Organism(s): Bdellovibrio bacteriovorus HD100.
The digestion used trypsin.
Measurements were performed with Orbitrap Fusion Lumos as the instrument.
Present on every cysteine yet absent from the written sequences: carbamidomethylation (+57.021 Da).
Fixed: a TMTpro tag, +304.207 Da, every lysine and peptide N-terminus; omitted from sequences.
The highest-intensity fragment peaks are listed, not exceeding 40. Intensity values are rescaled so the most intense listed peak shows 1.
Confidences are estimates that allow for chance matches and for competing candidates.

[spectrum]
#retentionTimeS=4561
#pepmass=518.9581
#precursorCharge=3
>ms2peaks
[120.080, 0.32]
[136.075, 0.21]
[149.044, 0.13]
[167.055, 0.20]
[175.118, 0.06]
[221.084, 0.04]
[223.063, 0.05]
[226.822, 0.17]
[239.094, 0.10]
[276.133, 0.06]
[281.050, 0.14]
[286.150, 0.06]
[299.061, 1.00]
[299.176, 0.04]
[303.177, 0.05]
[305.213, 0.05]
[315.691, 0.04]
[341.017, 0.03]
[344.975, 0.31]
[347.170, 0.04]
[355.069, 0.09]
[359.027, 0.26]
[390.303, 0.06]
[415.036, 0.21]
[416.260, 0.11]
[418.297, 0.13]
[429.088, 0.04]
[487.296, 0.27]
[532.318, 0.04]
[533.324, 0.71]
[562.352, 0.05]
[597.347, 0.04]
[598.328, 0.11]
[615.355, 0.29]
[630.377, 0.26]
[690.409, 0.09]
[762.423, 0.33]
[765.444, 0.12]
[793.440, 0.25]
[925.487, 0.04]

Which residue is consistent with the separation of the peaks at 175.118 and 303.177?
With a residue mass of 128.059, glutamine (Q) matches the gap of 128.059.

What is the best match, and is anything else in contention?
#1 LDPYFQALQR, firm, 99%

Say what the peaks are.
533.324 (b2), 762.423 (y6), 120.080 (imm(F)), 615.355 (y5), 487.296 (y4), 630.377 (b3), 793.440 (b4), 136.075 (imm(Y)), 418.297 (b1), 765.444 (a4), 416.260 (y3), 598.328 (y5-NH3), 286.150 (y2-NH3), 175.118 (y1), 390.303 (a1), 276.133 (int FQ), 303.177 (y2), 305.213 (whole tag), 925.487 (y7), 347.170 (int FQA)

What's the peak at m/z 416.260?
The m/z 416.260 peak is y3, meaning the last 3 residues (LQR), charge 1+.

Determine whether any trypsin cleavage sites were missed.
No missed sites.